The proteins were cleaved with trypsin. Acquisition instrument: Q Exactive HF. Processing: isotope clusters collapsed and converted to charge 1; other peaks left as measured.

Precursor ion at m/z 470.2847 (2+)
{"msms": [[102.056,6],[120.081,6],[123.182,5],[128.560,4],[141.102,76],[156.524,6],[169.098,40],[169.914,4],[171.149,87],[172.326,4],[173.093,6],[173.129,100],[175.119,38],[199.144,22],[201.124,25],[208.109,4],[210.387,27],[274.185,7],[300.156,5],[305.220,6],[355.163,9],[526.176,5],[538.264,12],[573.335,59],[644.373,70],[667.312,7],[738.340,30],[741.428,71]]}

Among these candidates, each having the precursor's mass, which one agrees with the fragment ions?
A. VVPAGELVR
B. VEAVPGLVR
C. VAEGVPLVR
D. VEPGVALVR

A - VVPAGELVR. Matches (b and y ions) = 6 for A, 3 for B, 3 for C and 2 for D.

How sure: firm
Fragment annotation: a2 = 171.149 | internal-PA-CO = 141.102 | y7 = 741.428 | y6 = 644.373 | y5 = 573.335 | internal-PA = 169.098 | y1 = 175.119 | b2 = 199.144 | internal-PAGE = 355.163 | y2 = 274.185 | imm(E) = 102.056 | internal-GEL = 300.156